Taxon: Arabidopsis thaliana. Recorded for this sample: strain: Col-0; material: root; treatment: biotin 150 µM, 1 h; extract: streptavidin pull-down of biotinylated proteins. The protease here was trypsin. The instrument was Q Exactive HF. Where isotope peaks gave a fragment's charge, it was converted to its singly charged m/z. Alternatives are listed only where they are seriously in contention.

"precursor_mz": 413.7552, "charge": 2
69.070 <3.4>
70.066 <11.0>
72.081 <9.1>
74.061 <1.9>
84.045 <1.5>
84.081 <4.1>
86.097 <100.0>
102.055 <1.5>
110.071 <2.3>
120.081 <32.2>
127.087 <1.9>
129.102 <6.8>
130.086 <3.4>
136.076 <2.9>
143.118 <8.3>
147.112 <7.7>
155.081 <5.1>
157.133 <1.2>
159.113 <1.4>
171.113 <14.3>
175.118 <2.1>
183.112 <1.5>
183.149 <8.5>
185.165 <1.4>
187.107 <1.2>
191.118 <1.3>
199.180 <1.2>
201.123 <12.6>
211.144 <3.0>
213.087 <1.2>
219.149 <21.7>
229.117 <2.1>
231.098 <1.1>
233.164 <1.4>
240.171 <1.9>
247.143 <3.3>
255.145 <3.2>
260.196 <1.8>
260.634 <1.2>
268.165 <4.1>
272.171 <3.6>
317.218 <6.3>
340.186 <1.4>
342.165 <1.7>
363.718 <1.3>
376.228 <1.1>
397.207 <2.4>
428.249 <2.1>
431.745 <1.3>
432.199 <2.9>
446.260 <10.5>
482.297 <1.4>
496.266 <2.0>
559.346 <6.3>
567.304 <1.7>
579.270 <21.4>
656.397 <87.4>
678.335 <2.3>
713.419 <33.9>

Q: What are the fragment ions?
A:
- L/I immonium, 86.10
- y6, 656.40
- y7, 713.42
- b2, 171.11
- P immonium, 70.07
- y4, 446.26
- int PI-28, 183.15
- a2, 143.12
- y1, 147.11
- y1-18, 129.10
- y3, 317.22
- y5, 559.35
- int GP, 155.08
- b3, 268.17
- K-17 immonium, 84.08
- y1-17, 130.09
- int PI, 211.14
- int GPIE, 397.21
- y4-18, 428.25
- int GP-28, 127.09
- a3, 240.17
- y2, 260.20
- E immonium, 102.06
- E-18 immonium, 84.05
- int PIE, 340.19

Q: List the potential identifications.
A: IGPIEGLK, probability 99%